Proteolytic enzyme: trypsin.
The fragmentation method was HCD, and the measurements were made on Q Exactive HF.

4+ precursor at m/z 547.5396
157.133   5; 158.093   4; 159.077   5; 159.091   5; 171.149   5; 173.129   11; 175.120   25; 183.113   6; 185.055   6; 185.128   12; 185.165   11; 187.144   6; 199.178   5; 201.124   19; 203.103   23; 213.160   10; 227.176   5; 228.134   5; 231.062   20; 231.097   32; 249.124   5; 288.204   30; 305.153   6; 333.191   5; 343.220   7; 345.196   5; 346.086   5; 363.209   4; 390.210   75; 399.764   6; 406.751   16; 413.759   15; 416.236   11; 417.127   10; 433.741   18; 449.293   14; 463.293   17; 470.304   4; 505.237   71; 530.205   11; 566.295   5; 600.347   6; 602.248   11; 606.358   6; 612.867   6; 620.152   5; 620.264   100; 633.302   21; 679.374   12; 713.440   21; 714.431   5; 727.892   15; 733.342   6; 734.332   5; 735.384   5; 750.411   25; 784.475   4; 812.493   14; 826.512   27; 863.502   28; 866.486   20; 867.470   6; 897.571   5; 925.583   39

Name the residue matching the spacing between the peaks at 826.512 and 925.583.
The distance between the peaks is 99.071, which fits the residue mass of valine (V), 99.068.

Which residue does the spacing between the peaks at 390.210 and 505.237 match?
The match is aspartate (D): gap 115.027, residue mass 115.027.

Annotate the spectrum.
175.120 (y1), 333.191 (y3), 390.210 (y4), 505.237 (y5), 620.264 (y6), 733.342 (y7), 600.347 (b5), 713.440 (b6), 826.512 (b7), 413.759 (b7 2+), 925.583 (b8), 463.293 (b8 2+), 612.867 (b11 2+), 727.892 (b13 2+), 158.093 (y1-NH3), 602.248 (y6-H2O), 157.133 (int. LA-CO), 159.077 (int. SA), 173.129 (int. TV-CO), 183.113 (int. TV-H2O), 185.128 (int. LA), 185.165 (int. VL-CO), 201.124 (int. TV), 213.160 (int. VL), 227.176 (int. LI), 231.062 (int. DD), 346.086 (int. DDD), 417.127 (int. ADDD)

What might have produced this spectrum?
- RKDTVLIVLADDDLDDGSAR - confident, 99%

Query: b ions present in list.
b5, b6, b7, b8, b11 and b13.

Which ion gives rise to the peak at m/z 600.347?
m/z 600.347 represents b5, namely the first 5 residues (RKDTV), charge 1+.

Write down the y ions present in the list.
y1, y3, y4, y5, y6 and y7.